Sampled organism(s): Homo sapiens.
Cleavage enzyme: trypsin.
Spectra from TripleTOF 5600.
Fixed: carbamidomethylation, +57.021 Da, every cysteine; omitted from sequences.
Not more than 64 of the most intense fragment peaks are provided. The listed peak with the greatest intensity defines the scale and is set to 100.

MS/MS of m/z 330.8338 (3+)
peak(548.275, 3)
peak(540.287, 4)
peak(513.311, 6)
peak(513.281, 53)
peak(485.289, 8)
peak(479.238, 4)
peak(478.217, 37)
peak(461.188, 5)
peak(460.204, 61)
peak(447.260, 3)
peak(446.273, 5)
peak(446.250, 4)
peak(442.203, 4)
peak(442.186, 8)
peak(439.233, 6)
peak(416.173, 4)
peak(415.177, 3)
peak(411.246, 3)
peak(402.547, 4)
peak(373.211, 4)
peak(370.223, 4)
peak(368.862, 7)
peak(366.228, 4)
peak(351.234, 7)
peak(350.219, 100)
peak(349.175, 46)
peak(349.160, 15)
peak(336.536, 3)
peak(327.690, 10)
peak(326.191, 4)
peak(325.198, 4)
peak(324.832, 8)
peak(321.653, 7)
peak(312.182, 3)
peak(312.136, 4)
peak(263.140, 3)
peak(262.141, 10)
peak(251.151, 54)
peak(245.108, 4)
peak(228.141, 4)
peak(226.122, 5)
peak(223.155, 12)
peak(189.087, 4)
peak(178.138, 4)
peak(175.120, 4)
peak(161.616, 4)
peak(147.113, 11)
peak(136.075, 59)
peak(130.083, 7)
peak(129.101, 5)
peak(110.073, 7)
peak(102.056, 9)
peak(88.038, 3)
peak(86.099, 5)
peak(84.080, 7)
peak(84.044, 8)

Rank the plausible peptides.
1. HLVYESDK (confidence 98%)

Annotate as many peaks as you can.
imm E-H2O 84.044
imm K-NH3 84.080
imm L/I 86.099
imm D 88.038
imm E 102.056
imm H 110.073
y1-H2O 129.101
imm Y 136.075
y1 147.113
a2 223.155
b2 251.151
y2 262.141
int. VY 263.140
y5-H2O²⁺ 312.136
prec-H2O³⁺ 324.832
y3 349.175
b3 350.219
y4-H2O 460.204
y4-NH3 461.188
y4 478.217
a4 485.289
b4 513.281

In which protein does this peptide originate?
Reticulocalbin-1 (RCN1, Q15293), residues 287 to 294.